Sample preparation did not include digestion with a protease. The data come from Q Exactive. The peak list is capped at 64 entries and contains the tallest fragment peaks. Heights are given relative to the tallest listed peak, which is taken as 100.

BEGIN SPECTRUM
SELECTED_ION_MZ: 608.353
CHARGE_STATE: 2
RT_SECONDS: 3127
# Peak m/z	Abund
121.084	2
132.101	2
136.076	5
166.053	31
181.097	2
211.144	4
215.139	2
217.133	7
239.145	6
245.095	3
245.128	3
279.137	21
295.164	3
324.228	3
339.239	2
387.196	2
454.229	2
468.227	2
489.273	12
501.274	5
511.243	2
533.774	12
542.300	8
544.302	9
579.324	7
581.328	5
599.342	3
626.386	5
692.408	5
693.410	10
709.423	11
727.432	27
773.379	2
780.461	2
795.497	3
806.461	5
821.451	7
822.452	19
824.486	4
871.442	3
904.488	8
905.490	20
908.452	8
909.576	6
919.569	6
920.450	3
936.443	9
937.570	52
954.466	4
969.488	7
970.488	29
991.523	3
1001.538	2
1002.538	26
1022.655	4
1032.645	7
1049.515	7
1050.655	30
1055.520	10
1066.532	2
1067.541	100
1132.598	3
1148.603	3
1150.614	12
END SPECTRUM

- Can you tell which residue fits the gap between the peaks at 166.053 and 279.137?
  Peak-to-peak difference 113.084; matches leucine or isoleucine (L/I), residue mass 113.084.

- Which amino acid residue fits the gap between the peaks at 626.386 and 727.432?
  Difference 101.046, in line with threonine (T) (residue mass 101.048).

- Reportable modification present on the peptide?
  Yes. Modification(s): oxidation on M11.

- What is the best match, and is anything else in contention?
  1) KPLSSLTPLIM(ox) (0.99)

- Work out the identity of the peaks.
  166.05	y1+
215.14	y2-CH4SO+
279.14	y2+
324.23	internal PLI
339.24	b3+
489.27	y4+
599.34	parent-H2O++
626.39	b6+
709.42	b7-H2O+
727.43	b7+
824.49	b8+
909.58	a9+
937.57	b9+
1022.66	a10+
1032.65	b10-H2O+
1050.66	b10+

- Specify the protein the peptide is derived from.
  Serine/threonine-protein kinase PAK 2 (PAK2, Q13177), residues 504 to 514.